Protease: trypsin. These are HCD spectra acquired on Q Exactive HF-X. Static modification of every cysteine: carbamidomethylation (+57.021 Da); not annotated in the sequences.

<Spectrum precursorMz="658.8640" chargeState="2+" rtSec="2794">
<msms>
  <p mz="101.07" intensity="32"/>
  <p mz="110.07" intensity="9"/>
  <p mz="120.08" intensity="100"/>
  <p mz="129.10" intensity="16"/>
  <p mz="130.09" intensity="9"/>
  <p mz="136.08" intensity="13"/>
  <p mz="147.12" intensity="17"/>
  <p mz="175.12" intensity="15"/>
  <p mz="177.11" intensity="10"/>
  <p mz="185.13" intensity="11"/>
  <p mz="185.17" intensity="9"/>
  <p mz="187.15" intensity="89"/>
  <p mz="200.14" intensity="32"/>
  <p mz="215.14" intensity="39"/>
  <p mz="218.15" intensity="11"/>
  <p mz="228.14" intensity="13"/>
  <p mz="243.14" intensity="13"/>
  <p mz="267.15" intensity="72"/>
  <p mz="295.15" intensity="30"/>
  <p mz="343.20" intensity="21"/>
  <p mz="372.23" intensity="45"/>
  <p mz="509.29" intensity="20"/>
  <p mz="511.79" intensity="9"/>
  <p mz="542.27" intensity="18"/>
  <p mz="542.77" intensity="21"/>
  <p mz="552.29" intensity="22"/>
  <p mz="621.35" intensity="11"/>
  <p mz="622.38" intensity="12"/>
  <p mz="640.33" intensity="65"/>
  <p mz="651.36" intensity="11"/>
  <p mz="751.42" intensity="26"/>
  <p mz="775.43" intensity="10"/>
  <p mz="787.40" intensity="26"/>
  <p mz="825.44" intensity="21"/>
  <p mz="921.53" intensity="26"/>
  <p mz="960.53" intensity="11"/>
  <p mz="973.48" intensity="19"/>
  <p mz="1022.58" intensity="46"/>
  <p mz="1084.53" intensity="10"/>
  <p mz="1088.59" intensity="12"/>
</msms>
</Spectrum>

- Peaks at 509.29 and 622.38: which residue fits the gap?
  The gap equals 113.09 and corresponds to leucine or isoleucine (L/I), which has a residue mass of 113.08.

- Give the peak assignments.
  147.12 = y1 +K | 218.15 = y2 +A | 372.23 = y4 +PG | 509.29 = y5 +H | 622.38 = y6 +I | 751.42 = y7 +E | 921.53 = y9 +GI | 1022.58 = y10 +T | 511.79 = y10^2 | 295.15 = b2 +FF | 129.10 = y1-H2O | 130.09 = y1-NH3 | 200.14 = y2-H2O | 267.15 = a2 | 215.14 = internal IE-CO | 243.14 = internal IE | 110.07 = immonium H | 120.08 = immonium F

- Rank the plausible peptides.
  FFTGIEIHPGAK [99%]

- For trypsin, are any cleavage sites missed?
  Zero missed sites.

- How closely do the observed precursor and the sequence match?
  The theoretical m/z is 658.8535, which gives an error of +15.9 ppm.

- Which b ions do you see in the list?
  b2.

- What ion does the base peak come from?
  The peak at m/z 120.08 is assigned to immonium F, which represents the immonium ion of phenylalanine.